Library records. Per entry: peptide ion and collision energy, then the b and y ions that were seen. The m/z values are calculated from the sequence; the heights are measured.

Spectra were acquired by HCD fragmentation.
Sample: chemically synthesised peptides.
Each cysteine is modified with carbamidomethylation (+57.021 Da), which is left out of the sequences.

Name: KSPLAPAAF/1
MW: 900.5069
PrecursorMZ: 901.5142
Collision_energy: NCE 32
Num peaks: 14
166.09 6 y1
216.13 6 b2
237.12 12 y2
308.16 5 y3
313.19 2 b3
405.21 100 y4
426.27 6 b4
476.25 29 y5
497.31 55 b5
594.36 4 b6
665.40 10 b7
686.39 34 y7
736.44 14 b8
773.42 3 y8

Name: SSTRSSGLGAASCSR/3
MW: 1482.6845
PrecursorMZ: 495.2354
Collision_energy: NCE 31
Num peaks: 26
175.07 5 b2
175.12 7 y1
255.11 10 y4²⁺
262.15 8 y2
290.63 13 y5²⁺
326.15 3 y6²⁺
388.70 3 b8²⁺
417.21 9 b9²⁺
422.18 30 y3
432.22 4 b4
452.73 9 b10²⁺
483.23 4 y10²⁺
488.25 2 b11²⁺
509.21 98 y4
580.25 100 y5
604.79 3 y12²⁺
606.28 2 b6
651.29 25 y6
655.32 15 y13²⁺
663.31 51 b7
698.83 5 y14²⁺
708.31 58 y7
776.39 33 b8
833.41 46 b9
904.45 19 b10
975.49 4 b11

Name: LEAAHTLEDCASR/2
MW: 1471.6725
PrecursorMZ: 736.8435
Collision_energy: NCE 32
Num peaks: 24
175.12 8 y1
243.13 29 b2
262.15 2 y2
314.17 29 b3
333.19 3 y3
385.21 5 b4
493.22 30 y4
522.27 16 b5
544.74 47 y9²⁺
580.26 12 y10²⁺
608.25 14 y5
615.78 31 y11²⁺
623.31 12 b6
680.30 13 y12²⁺
737.29 29 y6
850.37 45 y7
865.44 3 b8
951.42 100 y8
980.47 6 b9
1088.48 42 y9
1140.50 2 b10
1159.52 12 y10
1230.55 16 y11
1359.60 1 y12

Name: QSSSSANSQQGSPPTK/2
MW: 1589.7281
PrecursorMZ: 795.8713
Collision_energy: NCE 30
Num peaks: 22
147.11 3 y1
216.10 12 b2
248.16 1 y2
303.13 5 b3
345.21 10 y3
390.16 2 b4
442.27 100 y4
529.30 6 y5
586.32 21 y6
644.81 1 y13²⁺
662.27 2 b7
688.33 1 y14²⁺
714.38 12 y7
842.44 8 y8
929.47 23 y9
1043.51 29 y10
1114.55 19 y11
1149.48 4 b12
1201.58 16 y12
1288.61 9 y13
1375.64 13 y14
1462.68 4 y15

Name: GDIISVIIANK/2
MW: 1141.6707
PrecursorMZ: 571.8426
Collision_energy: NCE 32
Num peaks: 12
147.11 3 y1
173.06 3 b2
261.16 21 y2
286.14 60 b3
332.19 28 y3
399.22 3 b4
445.28 23 y4
486.26 2 b5
558.36 26 y5
657.43 19 y6
744.46 100 y7
857.55 43 y8

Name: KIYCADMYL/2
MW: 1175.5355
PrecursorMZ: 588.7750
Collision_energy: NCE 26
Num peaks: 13
132.10 32 y1
242.19 1 b2
295.17 29 y2
376.18 4 b6²⁺
405.25 3 b3
426.21 1 y3
441.70 2 b7²⁺
565.28 2 b4
636.32 5 b5
751.34 32 b6
772.30 1 y6
882.38 100 b7
1045.45 46 b8

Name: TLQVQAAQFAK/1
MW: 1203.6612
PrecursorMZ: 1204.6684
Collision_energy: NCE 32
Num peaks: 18
147.11 4 y1
215.14 18 b2
218.15 13 y2
343.20 100 b3
365.22 34 y3
442.27 50 b4
493.28 65 y4
564.31 94 y5
570.32 35 b5
635.35 98 y6
641.36 67 b6
712.40 58 b7
763.41 60 y7
840.46 21 b8
862.48 38 y8
987.53 31 b9
990.54 25 y9
1058.56 6 b10

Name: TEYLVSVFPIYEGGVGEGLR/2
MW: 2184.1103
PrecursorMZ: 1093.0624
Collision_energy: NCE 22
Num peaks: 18
231.10 2 b2
394.16 9 b3
507.24 16 b4
531.29 6 y5
606.31 21 b5
693.35 11 b6
744.40 9 y8
792.41 12 b7
873.44 7 y9
939.48 18 b8
978.02 8 y18²⁺
1036.51 11 y10
1149.62 5 b10
1246.64 100 y12
1393.71 95 y13
1492.78 11 y14
1579.81 42 y15
1678.88 7 y16